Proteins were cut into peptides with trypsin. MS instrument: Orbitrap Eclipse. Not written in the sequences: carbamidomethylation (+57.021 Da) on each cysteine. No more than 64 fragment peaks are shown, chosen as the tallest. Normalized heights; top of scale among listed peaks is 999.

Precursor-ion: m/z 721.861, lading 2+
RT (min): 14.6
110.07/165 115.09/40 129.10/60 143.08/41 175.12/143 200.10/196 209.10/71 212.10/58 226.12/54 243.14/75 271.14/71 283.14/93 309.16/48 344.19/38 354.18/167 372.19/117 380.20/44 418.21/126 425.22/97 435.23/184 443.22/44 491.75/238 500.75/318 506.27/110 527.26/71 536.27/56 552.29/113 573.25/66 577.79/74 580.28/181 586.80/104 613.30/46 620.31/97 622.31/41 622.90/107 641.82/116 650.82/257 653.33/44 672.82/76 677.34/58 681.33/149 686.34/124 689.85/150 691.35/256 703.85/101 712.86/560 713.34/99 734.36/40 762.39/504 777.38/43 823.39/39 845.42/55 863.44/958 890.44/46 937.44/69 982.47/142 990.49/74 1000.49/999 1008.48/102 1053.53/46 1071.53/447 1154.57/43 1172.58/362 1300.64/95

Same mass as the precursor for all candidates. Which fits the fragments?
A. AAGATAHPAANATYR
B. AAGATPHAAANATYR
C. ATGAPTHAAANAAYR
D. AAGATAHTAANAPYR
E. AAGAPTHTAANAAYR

Candidate D, AAGATAHTAANAPYR. Matched fragment ions of the b and y series: 19 for A, 14 for B, 4 for C, 26 for D and 12 for E.

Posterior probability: 0.99
Fragment matches: y1 at 175.12 | y3 at 435.23 | y4 at 506.27 | y5 at 620.31 | y6 at 691.35 | y7 at 762.39 | y8 at 863.44 | y9 at 1000.49 | y9^2 at 500.75 | y10 at 1071.53 | y10^2 at 536.27 | y11 at 1172.58 | y11^2 at 586.80 | y12^2 at 622.31 | y13 at 1300.64 | y13^2 at 650.82 | y14^2 at 686.34 | b2 at 143.08 | b3 at 200.10 | b4 at 271.14 | b5 at 372.19 | b6 at 443.22 | b7 at 580.28 | b8 at 681.33 | b11 at 937.44 | b12 at 1008.48 | y3-NH3 at 418.21 | y8-H2O at 845.42 | y9-H2O at 982.47 | y9-H2O^2 at 491.75 | y10-H2O at 1053.53 | y10-H2O^2 at 527.26 | y11-H2O at 1154.57 | y11-H2O^2 at 577.79 | y12-H2O^2 at 613.30 | y13-H2O^2 at 641.82 | y14-H2O^2 at 677.34 | b5-H2O at 354.18 | b6-H2O at 425.22 | b9-H2O at 734.36 | a2 at 115.09 | a4 at 243.14 | a5 at 344.19 | a7 at 552.29 | a8 at 653.33 | p-H2O^2 at 712.86 | p-NH3^2 at 713.34 | AH internal at 209.10 | NAP internal at 283.14 | immonium H at 110.07